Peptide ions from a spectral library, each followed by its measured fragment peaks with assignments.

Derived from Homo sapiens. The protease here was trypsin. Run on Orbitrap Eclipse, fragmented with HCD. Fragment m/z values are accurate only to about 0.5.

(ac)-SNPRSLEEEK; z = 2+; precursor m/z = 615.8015
1102.48 / 14
1101.47 / 7 (y9)
1085.50 / 33 (b9 isotope)
1084.54 / 66 (b9)
1057.52 / 11
1056.49 / 16 (a9)
987.45 / 10 (y8)
971.45 / 7
967.40 / 7
956.41 / 43 (b8 isotope)
955.43 / 100 (b8)
937.44 / 9
936.38 / 12
935.52 / 8
927.45 / 19 (a8)
901.54 / 12
838.43 / 10
827.42 / 22 (b7 isotope)
826.41 / 50 (b7)
814.49 / 7
807.40 / 13
798.35 / 9
697.35 / 14 (b6)
663.26 / 7
607.74 / 11
607.27 / 19
606.80 / 31 (p-H2O++)
598.36 / 13
597.82 / 8
594.17 / 7
586.65 / 7
584.21 / 18
583.71 / 18
583.25 / 52
582.82 / 7
567.32 / 11 (b5-NH3)
566.75 / 20
566.16 / 8 (b5-H2O)
554.39 / 12
552.88 / 7
551.33 / 11 (y9++)
534.88 / 8
534.18 / 8 (y4)
516.21 / 10 (y4-H2O)
511.28 / 9
497.20 / 9 (b4)
494.51 / 20 (y8++)
494.10 / 11
493.41 / 7
486.18 / 7
439.33 / 8
406.23 / 7
405.19 / 13 (y3)
387.23 / 16 (y3-H2O)
294.22 / 7
276.17 / 41 (y2)
258.13 / 31 (y2-H2O)
240.19 / 12
235.05 / 19
230.21 / 7
226.06 / 7 (b2-H2O)
147.07 / 37 (y1)
130.10 / 33
129.15 / 40 (y1-H2O)
Certainty: 0.99

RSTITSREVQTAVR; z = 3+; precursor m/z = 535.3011
840.55 / 14
839.49 / 17
772.97 / 19
730.41 / 17
724.47 / 52 (y13++)
716.43 / 20
715.87 / 17
710.35 / 15
701.34 / 19
666.51 / 15
665.85 / 27 (b12++)
655.29 / 16
653.36 / 28
652.35 / 15
630.75 / 23 (y11++ or b11++)
624.31 / 15
621.74 / 21
601.72 / 15
574.25 / 22 (y5)
537.32 / 18
530.08 / 85
529.59 / 100 (p-H2O+++)
526.78 / 32
526.28 / 65
525.71 / 80
523.46 / 24 (y9++)
521.00 / 36
520.51 / 29
518.07 / 14
517.68 / 17
517.12 / 55
516.51 / 16
515.85 / 27 (b9++)
514.86 / 18
513.91 / 15
505.06 / 17
503.88 / 14
503.29 / 17
497.87 / 22
496.66 / 16
477.33 / 22
476.76 / 17
461.09 / 18
460.17 / 20
459.09 / 15
458.17 / 18 (b4)
457.60 / 17
451.17 / 17
449.07 / 14
412.13 / 16
404.85 / 18
404.20 / 14
403.18 / 15
402.07 / 19 (y7++ or b7++)
387.00 / 14
371.12 / 16
341.34 / 28
299.09 / 14
281.18 / 15
225.06 / 17
187.09 / 14
185.14 / 15
175.07 / 38 (y1)
147.09 / 14
Certainty: 0.95

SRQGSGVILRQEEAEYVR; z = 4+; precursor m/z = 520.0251
923.51 / 9
785.46 / 6 (b8)
781.92 / 7
781.36 / 10 (y13++)
756.37 / 9 (b14++)
721.37 / 19
720.86 / 22 (b13++)
704.41 / 25
703.90 / 57
703.40 / 76 (y11++)
694.87 / 9
694.26 / 9
673.34 / 14 (b7 isotope)
672.33 / 38 (b7)
657.51 / 8
656.83 / 10
656.35 / 18 (b12++)
647.81 / 14
647.29 / 35
646.80 / 53 (y10++)
644.30 / 13 (a7)
640.33 / 6
638.27 / 13
637.82 / 7 (y10-H2O++)
637.28 / 23 (y5)
625.24 / 7
600.25 / 6
599.30 / 7
590.80 / 10
590.27 / 18 (y9++)
574.35 / 7 (b6 isotope)
573.30 / 40 (b6)
567.25 / 6 (y4 isotope)
566.26 / 17 (y4)
516.18 / 9 (b5)
511.11 / 15
504.06 / 21
502.16 / 10
497.11 / 7
488.25 / 8 (a5)
438.26 / 6 (y3 isotope)
437.32 / 25 (y3)
416.11 / 100
415.05 / 27
360.01 / 22
358.99 / 11
345.97 / 21
344.97 / 13
342.03 / 11
322.75 / 14
300.63 / 6
300.03 / 100
299.04 / 99
282.08 / 68
281.12 / 57
274.20 / 7 (y2)
227.16 / 6 (b2-NH3)
226.19 / 6 (b2-H2O)
223.12 / 8
222.15 / 9
221.09 / 13
187.12 / 7
175.13 / 10 (y1)
166.99 / 8
Certainty: 0.99